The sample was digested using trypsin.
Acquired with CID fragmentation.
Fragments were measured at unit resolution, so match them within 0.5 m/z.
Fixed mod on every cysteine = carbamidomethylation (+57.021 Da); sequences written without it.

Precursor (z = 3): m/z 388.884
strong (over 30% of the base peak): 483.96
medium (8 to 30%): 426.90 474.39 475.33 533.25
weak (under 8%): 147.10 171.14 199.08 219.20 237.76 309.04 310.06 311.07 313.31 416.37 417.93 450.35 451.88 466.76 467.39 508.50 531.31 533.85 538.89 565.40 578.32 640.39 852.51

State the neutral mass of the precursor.
M = (m/z − 1.00728) × 3 = 1163.630 Da.

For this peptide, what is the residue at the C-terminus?
That is lysine (K).

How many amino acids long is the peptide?
11 residues long.

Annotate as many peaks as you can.
852.51 = y8; 426.90 = y8^2+; 483.96 = y9^2+; 533.25 = y10^2+; 199.08 = b2; 171.14 = a2

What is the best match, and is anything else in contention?
VVNPGDHVTVK [firm]

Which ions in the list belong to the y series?
y8, y9 and y10.

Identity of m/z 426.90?
Assignment for m/z 426.90: y8^2+, i.e. the last 8 residues (PGDHVTVK), charge 2+.

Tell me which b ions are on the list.
b2.

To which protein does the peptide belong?
S1 motif domain-containing protein (AZI85_03110, A0A150WKS4, Bdellovibrio bacteriovorus), residues 692 to 702; the same sequence is also encoded elsewhere (other genes: 2).